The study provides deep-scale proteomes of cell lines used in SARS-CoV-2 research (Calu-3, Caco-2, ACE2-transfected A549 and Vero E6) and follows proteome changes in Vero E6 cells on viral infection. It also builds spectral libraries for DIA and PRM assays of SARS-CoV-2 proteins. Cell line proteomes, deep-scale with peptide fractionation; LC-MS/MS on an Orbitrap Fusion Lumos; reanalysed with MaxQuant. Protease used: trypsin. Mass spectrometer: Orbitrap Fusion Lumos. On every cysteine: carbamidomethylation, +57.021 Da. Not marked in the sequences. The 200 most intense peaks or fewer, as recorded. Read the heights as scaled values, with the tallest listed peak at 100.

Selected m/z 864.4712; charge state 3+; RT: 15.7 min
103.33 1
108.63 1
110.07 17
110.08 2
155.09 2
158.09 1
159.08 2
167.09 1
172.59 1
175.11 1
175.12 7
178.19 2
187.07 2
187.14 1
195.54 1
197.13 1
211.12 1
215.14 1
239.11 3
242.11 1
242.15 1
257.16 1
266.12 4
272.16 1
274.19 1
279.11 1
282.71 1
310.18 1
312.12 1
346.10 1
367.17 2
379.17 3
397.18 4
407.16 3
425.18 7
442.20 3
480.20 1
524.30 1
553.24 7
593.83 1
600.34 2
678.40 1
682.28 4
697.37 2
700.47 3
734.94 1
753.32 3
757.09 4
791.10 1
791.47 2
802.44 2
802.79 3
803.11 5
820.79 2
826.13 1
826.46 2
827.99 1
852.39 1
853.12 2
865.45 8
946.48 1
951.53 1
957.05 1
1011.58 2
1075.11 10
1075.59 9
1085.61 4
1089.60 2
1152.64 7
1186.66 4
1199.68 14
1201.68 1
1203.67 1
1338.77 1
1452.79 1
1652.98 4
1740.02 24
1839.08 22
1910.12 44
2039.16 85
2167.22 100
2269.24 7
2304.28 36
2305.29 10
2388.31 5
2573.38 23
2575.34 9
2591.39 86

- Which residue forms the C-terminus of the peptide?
  The residue is arginine (R).

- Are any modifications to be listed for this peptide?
  No, none to report.

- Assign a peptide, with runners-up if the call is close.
  DATHQEAVSALLRPCLELSLLVR (99%)

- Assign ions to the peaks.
  imm H (110.07) | y1-NH3 (158.09) | a2 (159.08) | y1 (175.12) | b2 (187.07) | int(TH-CO) (211.12) | int(TH) (239.11) | y2-NH3 (257.16) | int(HQ) (266.12) | int(SAL) (272.16) | y2 (274.19) | a4 (397.18) | b4-H2O (407.16) | b4 (425.18) | b5 (553.24) | y10^2 (600.34) | y11^2 (678.40) | b6 (682.28) | y6 (700.47) | y12^2 (734.94) | b7 (753.32) | y13^2 (791.47) | y21^3 (802.44) | y21^3 isotope (802.79) | y22^3 (826.13) | b8 (852.39) | b17^2 (946.48) | y18-NH3^2 (1011.58) | y19-H2O^2 (1075.11) | y9-NH3 (1085.61) | y20^2 (1152.64) | y10 (1199.68) | y11-NH3 (1338.77) | y14 (1652.98) | y15 (1740.02) | y16 (1839.08) | y17 (1910.12) | y18 (2039.16) | y19 (2167.22) | y20 (2304.28) | y20 isotope (2305.29) | y21-NH3 (2388.31) | precursor (2591.39)